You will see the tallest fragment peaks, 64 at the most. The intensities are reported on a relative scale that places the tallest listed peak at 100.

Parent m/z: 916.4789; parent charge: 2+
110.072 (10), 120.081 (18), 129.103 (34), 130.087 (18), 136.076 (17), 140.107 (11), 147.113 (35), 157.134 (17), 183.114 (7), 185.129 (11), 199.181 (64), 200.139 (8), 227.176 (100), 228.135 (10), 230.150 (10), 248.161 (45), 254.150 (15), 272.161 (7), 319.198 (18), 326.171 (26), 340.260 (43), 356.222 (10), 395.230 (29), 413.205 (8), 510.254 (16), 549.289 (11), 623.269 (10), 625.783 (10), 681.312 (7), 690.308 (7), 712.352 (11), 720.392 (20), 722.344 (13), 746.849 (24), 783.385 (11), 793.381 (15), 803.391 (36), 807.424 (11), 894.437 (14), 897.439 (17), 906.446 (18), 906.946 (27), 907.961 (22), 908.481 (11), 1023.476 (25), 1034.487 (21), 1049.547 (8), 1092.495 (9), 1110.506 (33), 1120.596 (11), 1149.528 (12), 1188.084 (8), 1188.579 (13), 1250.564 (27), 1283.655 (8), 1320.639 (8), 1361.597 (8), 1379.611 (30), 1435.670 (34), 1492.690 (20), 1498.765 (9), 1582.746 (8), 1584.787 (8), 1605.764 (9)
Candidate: LIIIETDHNAYTEATK
P(correct): 99%
Formula: C81H130N20O28
Source protein: Splicing factor 3B subunit 3 (SF3B3, Q15393)
Position in protein: 797-812
Species: Homo sapiens
Order not fixed by the main ion series: T12-E13
Explained peaks:
ion	m/z
imm(H)	110.072
y1-H2O	129.103
y1-NH3	130.087
imm(Y)	136.076
y1	147.113
a2	199.181
b2	227.176
y2-H2O	230.150
y2	248.161
y3	319.198
b3	340.260
y5	549.289
y11^2+	625.783
y12-H2O^2+	681.312
y12^2+	690.308
y6	712.352
y13^2+	746.849
y7	783.385
y14^2+	803.391
y8	897.439
precursor-NH3^2+	907.961
y9	1034.487
b9	1049.547
b10	1120.596
y10	1149.528
y11	1250.564
b11	1283.655
y12-H2O	1361.597
y12	1379.611
y13	1492.690
b14	1584.787
y14	1605.764

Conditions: The sample originates from Homo sapiens. The sample: material: cultured cells; method: SILAC triplex (light, medium, heavy), Q Exactive HCD DDA; mixed cell types: embryonic stem cells, embryonic stem cell-derived MSC, bone marrow-derived MSC; extract: chromatin-bound protein fraction; fraction: 2. The spectra were recorded with HCD fragmentation.